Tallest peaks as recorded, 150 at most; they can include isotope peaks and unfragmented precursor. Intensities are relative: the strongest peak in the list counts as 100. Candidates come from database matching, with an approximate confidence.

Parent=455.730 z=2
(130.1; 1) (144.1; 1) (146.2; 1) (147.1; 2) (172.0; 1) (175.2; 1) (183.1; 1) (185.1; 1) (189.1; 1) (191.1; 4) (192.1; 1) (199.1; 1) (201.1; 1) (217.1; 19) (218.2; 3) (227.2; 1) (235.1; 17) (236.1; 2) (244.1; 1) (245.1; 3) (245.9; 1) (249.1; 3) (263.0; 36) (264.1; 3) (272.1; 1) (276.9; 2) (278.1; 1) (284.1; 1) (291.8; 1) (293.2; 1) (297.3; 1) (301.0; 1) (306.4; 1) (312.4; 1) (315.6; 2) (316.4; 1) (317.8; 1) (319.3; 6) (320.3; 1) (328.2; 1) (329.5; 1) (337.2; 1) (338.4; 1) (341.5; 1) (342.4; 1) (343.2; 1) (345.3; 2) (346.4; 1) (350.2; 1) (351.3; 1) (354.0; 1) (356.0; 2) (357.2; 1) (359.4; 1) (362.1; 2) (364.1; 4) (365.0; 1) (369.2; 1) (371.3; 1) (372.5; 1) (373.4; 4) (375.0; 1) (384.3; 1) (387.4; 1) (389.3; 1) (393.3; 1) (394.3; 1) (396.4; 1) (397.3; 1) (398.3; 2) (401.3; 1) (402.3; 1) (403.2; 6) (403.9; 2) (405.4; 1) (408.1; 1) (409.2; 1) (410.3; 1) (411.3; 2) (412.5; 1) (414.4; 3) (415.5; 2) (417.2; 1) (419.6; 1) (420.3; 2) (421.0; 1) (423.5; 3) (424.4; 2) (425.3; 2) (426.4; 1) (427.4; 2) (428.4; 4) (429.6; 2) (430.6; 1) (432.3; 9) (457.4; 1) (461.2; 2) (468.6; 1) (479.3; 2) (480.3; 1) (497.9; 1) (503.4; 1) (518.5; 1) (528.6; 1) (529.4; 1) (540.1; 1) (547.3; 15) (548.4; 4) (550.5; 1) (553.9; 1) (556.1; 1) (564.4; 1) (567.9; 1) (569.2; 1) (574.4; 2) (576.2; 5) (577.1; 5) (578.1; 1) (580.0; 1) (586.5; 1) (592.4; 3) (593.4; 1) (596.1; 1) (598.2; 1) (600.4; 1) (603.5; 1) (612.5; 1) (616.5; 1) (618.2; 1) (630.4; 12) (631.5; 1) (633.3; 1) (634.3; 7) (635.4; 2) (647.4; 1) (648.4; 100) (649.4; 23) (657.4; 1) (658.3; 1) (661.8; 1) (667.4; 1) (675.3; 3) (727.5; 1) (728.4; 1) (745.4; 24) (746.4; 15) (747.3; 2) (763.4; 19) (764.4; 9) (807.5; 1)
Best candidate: FDTDLTAK
Confidence: secure, 99%
Other possibilities: none in contention
PTMs: none
Elemental formula: C40H63N9O15
Backbone bonds with an ion: 7 of 7
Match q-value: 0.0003
Protein match: pyruvate, phosphate dikinase (TCDM_00696, V5BBD4)
Position in protein: 173-180
Residues whose order the peaks leave open: none
Fragment assignments: y1 147.1, y4(2+) 217.1, y2 218.2, a2 235.1, b2-H2O 245.1, b2 263.0, y3 319.3, b3 364.1, b3 iso1 365.0, y4-H2O 414.4, y4 432.3, b4-H2O 461.2, b4 479.3, b4 iso1 480.3, y5 547.3, y5 iso1 548.4, b5 592.4, b5 iso1 593.4, y6-H2O 630.4, y6-H2O iso1 631.5, y6 648.4, y6 iso1 649.4, b6-H2O 675.3, y7-H2O 745.4, y7 763.4

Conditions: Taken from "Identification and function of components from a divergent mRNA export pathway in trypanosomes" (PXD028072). The origin of the sample is Trypanosoma cruzi Dm28c. The sample: strain: Dm28c; treatment: pull-down bait TcSub2. Cleaved with trypsin. Acquisition instrument: LTQ Orbitrap XL ETD. The fragment scans are low resolution (about ±0.5 m/z).